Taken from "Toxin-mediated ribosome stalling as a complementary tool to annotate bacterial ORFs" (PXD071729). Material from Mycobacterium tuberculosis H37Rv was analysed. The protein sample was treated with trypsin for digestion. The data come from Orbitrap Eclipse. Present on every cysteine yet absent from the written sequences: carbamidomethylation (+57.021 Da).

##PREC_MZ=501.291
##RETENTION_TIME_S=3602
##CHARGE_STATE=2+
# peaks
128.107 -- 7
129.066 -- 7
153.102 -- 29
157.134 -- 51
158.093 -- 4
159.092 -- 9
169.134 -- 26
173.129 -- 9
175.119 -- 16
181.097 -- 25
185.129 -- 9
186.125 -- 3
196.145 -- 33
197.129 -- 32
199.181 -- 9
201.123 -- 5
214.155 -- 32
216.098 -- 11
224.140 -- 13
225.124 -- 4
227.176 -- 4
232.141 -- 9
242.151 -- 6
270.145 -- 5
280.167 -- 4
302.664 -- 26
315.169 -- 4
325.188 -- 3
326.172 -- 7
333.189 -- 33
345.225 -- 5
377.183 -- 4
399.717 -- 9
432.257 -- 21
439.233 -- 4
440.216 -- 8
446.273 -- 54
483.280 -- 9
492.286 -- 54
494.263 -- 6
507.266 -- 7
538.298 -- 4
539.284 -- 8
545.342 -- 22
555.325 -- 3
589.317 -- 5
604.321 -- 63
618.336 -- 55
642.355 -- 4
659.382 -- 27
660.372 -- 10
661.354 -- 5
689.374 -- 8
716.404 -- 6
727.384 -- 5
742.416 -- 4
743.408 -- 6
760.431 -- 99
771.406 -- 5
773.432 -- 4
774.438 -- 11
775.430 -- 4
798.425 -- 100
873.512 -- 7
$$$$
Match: QITNVLTGR (confident)
PTMs: none
Chemical formula: C42H76N14O14
Theoretical neutral mass: 1000.5665 Da
Intensity explained: 40%
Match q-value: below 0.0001
Residues the ladder does not order: none
Peak identities: y1-NH3 158.093, y1 175.119, a2 214.155, b2-H2O 224.140, b2-NH3 225.124, y2 232.141, b2 242.151, internal TNV 315.169, b3-H2O 325.188, b3-NH3 326.172, y3 333.189, b4-H2O 439.233, b4-NH3 440.216, y4 446.273, prec-H2O^2 492.286, b5-H2O 538.298, b5-NH3 539.284, y5 545.342, y6-NH3 642.355, y6 659.382, y7-H2O 742.416, y7-NH3 743.408, y7 760.431, y8 873.512